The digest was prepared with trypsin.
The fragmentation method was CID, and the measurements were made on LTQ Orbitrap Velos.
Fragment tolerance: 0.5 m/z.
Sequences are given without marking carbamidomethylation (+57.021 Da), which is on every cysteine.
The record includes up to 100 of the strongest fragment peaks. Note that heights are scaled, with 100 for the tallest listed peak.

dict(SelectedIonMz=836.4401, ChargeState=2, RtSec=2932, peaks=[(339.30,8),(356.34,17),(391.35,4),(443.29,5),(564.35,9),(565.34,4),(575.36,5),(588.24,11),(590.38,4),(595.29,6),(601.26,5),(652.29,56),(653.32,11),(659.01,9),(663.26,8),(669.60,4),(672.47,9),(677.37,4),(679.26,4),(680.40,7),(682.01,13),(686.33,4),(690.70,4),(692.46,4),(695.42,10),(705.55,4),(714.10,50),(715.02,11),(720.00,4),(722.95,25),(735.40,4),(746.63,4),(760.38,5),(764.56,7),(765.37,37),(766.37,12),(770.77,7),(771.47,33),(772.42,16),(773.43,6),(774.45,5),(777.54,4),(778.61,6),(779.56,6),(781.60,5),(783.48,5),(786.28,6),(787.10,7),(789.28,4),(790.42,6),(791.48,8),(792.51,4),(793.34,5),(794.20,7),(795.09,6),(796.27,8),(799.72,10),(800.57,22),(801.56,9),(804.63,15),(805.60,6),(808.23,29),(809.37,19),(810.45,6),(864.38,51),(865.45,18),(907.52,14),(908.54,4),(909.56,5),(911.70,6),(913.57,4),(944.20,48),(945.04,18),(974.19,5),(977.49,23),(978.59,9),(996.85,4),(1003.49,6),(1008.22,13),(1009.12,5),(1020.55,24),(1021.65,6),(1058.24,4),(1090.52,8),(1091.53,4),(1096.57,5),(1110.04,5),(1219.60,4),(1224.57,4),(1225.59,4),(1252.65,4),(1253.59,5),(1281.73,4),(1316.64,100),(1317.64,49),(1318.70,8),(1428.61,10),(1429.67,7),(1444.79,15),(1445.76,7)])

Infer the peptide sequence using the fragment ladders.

Taking the precursor at m/z 836.4401 with its charge of 2+, we get a neutral mass of 1670.866 Da.

In the y series, reading runs from the C-terminus and begins at water plus a proton (19.018):
y? 595.29: +576.27 = residues not identified by this step
y? 652.29: +57.00 = G
y? 765.37: +113.08 = L/I
y? 864.38: +99.01 = V
y? 977.49: +113.11 = L/I
y? 1090.52: +113.03 = L/I
y? 1219.60: +129.08 = E
y? 1316.64: +97.04 = P
y? 1444.79: +128.15 = K/Q
The gap from the last y ion to the whole peptide (MH+) is 227.08, which corresponds to possibly A + R, or K/Q + V, or L/I + N

b ladder (N-terminus first), start = proton (1.007):
b? 356.34: +355.33 = residues not identified by this step
b? 695.42: +339.08 = residues not identified by this step
b? 907.52: +212.10 = possibly D + P, or L/I + V
b? 1020.55: +113.03 = L/I
b? 1224.57: +204.02 = possibly F + G, or G + M(+15.99)
b? 1281.73: +57.16 = G
b? 1428.61: +146.88 = a mass that would fit F, or M(+15.99)
Delta (MH+ - H2O - last b): 225.25 = possibly K/Q + P

Joining the ladders at b 1224.57 and y 595.29: 146.98 = a mass that would fit F, or M(+15.99)

The steps fix <gap 227.08>(K/Q)PELLVLG<gap 146.98>G<gap 146.88><gap 225.25>, where a mass stands for residues that they leave open. L is written for L/I.

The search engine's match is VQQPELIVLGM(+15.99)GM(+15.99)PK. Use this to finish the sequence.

227.08 Da is VQ, whose residues add up to 227.127.
146.98 Da is M(+15.99), whose residues add up to 147.035.
146.88 Da is M(+15.99), whose residues add up to 147.035.
225.25 Da is PK, whose residues add up to 225.148.
Peptide mass: 1670.874 Da (calculated).

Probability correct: 99%
Peak identities:
* 1316.64 = y12
* 652.29 = y6
* 864.38 = y8
* 714.10 = y13-H2O++
* 1317.64 = y12 M+1
* 765.37 = y7
* 722.95 = y13++
* 1020.55 = b9
* 977.49 = y9
* 865.45 = y8 M+1
* 356.34 = b3
* 1444.79 = y13
* 907.52 = b8
* 766.37 = y7 M+1
* 653.32 = y6 M+1
* 695.42 = b6
* 1428.61 = b13
* 659.01 = y12++
* 978.59 = y9 M+1
* 564.35 = b5-H2O
* 791.48 = b7-NH3
* 1090.52 = y10
* 1445.76 = y13 M+1
* 1429.67 = b13 M+1
* 595.29 = y5
* 1003.49 = b9-NH3
* 1021.65 = b9 M+1
* 790.42 = b7-H2O
* 908.54 = b8 M+1
* 677.37 = b6-H2O
* 1281.73 = b12
* 792.51 = b7-NH3 M+1
* 1219.60 = y11
* 1224.57 = b11
* 1091.53 = y10 M+1